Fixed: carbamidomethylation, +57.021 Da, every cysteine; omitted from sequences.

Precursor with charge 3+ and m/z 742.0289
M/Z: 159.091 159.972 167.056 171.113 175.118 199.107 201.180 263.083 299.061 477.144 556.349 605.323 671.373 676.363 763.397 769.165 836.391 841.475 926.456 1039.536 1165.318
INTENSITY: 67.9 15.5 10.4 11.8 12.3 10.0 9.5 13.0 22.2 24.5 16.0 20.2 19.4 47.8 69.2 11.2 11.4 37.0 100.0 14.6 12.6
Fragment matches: 159.091 = imm. W, 171.113 = b2+, 175.118 = y1+, 605.323 = y5+, 676.363 = y6+, 763.397 = y7+, 836.391 = b8+, 926.456 = y8+, 1039.536 = y9+
Candidate: AVFFAGNEYWIYSASTLER, fairly high
PTMs: none
Molecular formula: C105H146N24O30
Monoisotopic mass: 2223.0637 Da
Precursor mass error: +0.5 ppm
Matched intensity: 64%
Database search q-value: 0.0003
From protein: 72 kDa type IV collagenase (MMP2, P08253)
Location: 532-550
Taxon: Homo sapiens

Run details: Source species: Homo sapiens. The sample: material: cerebrospinal fluid. Proteolysis was carried out with trypsin. Spectra were acquired on Q Exactive. The peak lists were processed by MaxQuant, which moves fragments of known charge to their 1+ m/z.